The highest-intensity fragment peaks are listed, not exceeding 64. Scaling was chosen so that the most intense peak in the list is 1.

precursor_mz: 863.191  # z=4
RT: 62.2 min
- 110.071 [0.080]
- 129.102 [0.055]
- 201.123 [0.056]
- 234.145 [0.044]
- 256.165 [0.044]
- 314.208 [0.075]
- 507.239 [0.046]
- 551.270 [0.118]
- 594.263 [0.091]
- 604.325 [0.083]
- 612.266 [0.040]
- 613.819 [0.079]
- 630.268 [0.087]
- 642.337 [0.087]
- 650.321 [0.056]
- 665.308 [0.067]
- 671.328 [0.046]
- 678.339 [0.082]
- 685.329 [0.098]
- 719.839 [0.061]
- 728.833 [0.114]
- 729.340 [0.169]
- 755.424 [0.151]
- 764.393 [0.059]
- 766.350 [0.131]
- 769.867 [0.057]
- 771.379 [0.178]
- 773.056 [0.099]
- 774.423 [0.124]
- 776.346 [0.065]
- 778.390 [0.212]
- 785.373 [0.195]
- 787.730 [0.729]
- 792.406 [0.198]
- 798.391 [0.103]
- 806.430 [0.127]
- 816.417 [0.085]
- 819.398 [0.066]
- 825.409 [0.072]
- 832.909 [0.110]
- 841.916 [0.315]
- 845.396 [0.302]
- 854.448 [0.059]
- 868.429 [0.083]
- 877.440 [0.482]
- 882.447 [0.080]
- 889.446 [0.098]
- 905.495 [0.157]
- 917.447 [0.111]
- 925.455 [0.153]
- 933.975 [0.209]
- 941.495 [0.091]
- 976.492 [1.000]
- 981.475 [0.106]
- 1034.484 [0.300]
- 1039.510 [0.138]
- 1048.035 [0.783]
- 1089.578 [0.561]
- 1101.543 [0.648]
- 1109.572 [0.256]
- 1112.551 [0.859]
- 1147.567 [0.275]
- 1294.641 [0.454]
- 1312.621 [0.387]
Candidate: GVVEKELSETC[+57.0215]HSILALLDEHLIPTASSGESK (99%)
Elemental formula: C148H245N39O53S
Monoisotopic mass: 3448.7396 Da
Intensity explained: 65%
Cleavages seen: 19 of 31
Protein: 14-3-3 domain-containing protein (PPAR00522_LOCUS3004, A0A7S0YEX3)
Residues: 92-123
Neutral mass: 3448.735 Da
Residues whose order the peaks leave open: G1-V3, E4-E6, S8-C11, L18-D19, I23-P24, S28-E30, S31-K32
Fragment matches:
- 234.145: y2
- 507.239: y5
- 594.263: y6
- 665.308: y7
- 766.350: y8
- 976.492: y10
- 1089.578: y11
- 613.819: y12++
- 678.339: y13++
- 792.406: y15++
- 1109.572: y21++
- 256.165: b3
- 642.337: b6
- 755.424: b7
- 685.329: b12++
- 728.833: b13++
- 785.373: b14++
- 841.916: b15++
- 877.440: b16++
- 933.975: b17++
- 1048.035: b19++
- 1112.551: b20++
- 787.730: b21+++
- 825.409: b22+++
- 845.396: y9-H2O
- 719.839: b13-H2O++
- 832.909: b15-H2O++
- 868.429: b16-H2O++
- 925.455: b17-NH3++
- 1039.510: b19-NH3++
- 129.102: a2
- 201.123: internal LS
- 314.208: internal SIL
- 110.071: immonium H
- 729.340: b13++ M+1

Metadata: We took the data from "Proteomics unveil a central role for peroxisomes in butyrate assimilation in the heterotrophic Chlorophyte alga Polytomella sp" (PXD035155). Sampled organism(s): Polytomella sp. SAG 198.80. Conditions of this sample: strain: SAG 198.80; material: cells; medium: HBP medium with butyrate (1 gC/L); time: exponential growth phase. Digestion of the proteins employed trypsin. Instrument | Q Exactive HF.